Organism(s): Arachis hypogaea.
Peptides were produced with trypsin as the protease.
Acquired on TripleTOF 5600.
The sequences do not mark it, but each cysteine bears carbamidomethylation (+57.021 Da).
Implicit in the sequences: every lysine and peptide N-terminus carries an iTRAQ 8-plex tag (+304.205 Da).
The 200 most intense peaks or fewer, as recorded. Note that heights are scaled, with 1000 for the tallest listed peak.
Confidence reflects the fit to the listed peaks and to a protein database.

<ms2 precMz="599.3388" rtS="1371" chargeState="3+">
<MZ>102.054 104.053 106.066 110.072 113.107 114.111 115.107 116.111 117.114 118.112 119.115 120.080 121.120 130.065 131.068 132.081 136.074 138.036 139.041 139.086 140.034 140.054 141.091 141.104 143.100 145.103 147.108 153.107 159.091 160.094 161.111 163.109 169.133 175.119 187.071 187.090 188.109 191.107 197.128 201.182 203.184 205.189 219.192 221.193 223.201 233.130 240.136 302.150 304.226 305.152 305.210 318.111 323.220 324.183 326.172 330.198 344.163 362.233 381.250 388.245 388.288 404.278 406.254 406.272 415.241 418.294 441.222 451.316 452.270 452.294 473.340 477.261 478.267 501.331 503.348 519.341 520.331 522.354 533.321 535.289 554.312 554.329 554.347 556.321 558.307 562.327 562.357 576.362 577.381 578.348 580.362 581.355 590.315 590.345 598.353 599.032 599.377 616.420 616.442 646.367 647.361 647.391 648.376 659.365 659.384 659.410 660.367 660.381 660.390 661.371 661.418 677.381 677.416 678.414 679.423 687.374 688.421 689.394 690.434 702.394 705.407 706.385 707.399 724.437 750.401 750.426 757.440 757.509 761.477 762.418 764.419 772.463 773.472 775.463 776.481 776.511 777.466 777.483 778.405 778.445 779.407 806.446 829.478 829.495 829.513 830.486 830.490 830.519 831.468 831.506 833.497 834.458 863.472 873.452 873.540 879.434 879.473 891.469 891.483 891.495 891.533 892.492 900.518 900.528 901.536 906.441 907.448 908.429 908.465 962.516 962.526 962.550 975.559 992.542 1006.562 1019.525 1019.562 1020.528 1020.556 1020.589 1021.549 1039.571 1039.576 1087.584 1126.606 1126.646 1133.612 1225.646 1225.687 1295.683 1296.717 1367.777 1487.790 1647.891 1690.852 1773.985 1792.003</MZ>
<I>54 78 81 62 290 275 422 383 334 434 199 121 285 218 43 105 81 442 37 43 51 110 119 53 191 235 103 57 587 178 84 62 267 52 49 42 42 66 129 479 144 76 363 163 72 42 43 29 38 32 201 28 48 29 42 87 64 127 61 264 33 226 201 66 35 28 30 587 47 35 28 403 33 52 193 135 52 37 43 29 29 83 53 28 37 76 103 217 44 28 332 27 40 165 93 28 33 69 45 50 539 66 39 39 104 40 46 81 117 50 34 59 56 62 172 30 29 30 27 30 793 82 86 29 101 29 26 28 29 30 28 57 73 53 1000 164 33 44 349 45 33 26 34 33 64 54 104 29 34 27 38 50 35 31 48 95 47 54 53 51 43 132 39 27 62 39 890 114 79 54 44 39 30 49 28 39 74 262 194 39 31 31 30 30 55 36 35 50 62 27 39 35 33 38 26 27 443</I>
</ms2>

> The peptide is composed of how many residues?
11 residues in total.

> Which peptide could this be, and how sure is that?
GDLGMEIPVEK, 0.99

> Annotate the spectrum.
[(102.05, "imm(E)"), (104.05, "imm(M)"), (113.11, "reporter ion"), (114.11, "reporter ion"), (115.11, "reporter ion"), (116.11, "reporter ion"), (117.11, "reporter ion"), (118.11, "reporter ion"), (119.12, "reporter ion"), (121.12, "reporter ion"), (302.15, "internal-LGM"), (305.21, "intact tag"), (318.11, "internal-GME"), (326.17, "internal-PVE"), (362.23, "b(1)"), (451.32, "y(1)"), (477.26, "b(2)"), (478.27, "b(2)+i"), (562.36, "a(3)"), (580.36, "y(2)"), (590.35, "b(3)"), (647.36, "b(4)"), (660.39, "y(9)(2+)"), (661.42, "y(3)-H2O"), (679.42, "y(3)"), (776.48, "y(4)"), (777.48, "y(4)+i"), (778.41, "b(5)"), (779.41, "b(5)+i"), (907.45, "b(6)"), (992.54, "a(7)"), (1020.53, "b(7)")]

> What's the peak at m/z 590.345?
The signal at m/z 590.345 is annotated b(3): the first 3 residues (GDL), charge 1+.

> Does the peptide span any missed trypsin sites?
None were missed.